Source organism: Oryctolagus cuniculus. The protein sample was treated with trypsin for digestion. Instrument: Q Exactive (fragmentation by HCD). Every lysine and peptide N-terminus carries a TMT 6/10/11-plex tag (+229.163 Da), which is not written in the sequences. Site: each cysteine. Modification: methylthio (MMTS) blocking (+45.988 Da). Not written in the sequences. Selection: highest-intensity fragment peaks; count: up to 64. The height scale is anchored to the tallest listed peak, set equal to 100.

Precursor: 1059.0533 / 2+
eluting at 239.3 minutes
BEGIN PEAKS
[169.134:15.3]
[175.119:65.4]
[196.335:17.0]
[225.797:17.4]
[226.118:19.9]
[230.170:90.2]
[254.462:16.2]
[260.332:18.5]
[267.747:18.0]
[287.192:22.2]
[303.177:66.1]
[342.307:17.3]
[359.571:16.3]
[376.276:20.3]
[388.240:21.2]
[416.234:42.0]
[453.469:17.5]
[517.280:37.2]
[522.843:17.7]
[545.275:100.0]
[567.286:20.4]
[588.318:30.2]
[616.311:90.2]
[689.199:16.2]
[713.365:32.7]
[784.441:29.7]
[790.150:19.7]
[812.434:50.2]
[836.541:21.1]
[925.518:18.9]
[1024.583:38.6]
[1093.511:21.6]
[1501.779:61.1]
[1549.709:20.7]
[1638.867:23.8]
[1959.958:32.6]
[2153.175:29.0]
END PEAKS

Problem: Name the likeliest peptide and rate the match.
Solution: GEEAPVIVGSALCALEQR (prob. 99%)

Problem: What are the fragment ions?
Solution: 175.119 [y1+ +R], 303.177 [y2+ +Q], 1093.511 [y10+], 287.192 [b1+ +G], 416.234 [b2+ +E], 545.275 [b3+ +E], 616.311 [b4+ +A], 713.365 [b5+ +P], 812.434 [b6+ +V], 925.518 [b7+ +I], 1024.583 [b8+ +V], 388.240 [a2+], 517.280 [a3+], 588.318 [a4+], 784.441 [a6+], 230.170 [cleaved tag]